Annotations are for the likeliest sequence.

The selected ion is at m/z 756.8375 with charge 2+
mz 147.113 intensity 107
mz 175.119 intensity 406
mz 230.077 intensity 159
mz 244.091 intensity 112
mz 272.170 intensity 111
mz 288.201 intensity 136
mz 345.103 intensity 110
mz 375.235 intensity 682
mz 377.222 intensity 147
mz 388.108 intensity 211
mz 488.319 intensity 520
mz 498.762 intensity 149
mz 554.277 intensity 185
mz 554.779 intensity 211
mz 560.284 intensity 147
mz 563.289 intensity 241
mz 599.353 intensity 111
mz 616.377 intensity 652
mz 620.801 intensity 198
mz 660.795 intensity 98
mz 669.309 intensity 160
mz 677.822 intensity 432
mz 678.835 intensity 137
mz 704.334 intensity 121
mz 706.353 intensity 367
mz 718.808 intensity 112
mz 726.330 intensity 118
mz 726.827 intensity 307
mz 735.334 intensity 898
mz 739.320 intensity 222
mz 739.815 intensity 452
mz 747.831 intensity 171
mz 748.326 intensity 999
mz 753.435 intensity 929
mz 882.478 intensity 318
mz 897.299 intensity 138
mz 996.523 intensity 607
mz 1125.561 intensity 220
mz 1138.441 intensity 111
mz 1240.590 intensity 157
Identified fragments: 175.119 y1, 288.201 y2, 375.235 y3, 488.319 y4, 616.377 y5, 753.435 y6, 377.222 y6²⁺, 882.478 y7, 996.523 y8, 498.762 y8²⁺, 1125.561 y9, 563.289 y9²⁺, 1240.590 y10, 620.801 y10²⁺, 677.822 y11²⁺, 388.108 b3, 897.299 b7, 1138.441 b9, 599.353 y5-NH3, 554.277 y9-H2O²⁺, 554.779 y9-NH3²⁺, 669.309 y11-NH3²⁺, 747.831 precursor-H2O²⁺, 748.326 precursor-NH3²⁺, 230.077 int(ND), 244.091 int(EN)
Proposed peptides: {"(carb)-DNDENEHQLSLR": "99%"}
Mods: carbamylation on the N-terminus; Molecular formula: C59H93N21O26; Monoisotopic mass: 1511.6601 Da; Mass error: +0.3 ppm; Matched intensity: 72%; Organism: Homo sapiens; Order not shown by the fragments: none

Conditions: The analysed material came from Homo sapiens. Experimental condition: strain: NB4; material: cells; medium: RPMI-1640; method: label-free nanoLC-MS/MS, Q Exactive, Top10 HCD. Precursor fragmentation: HCD.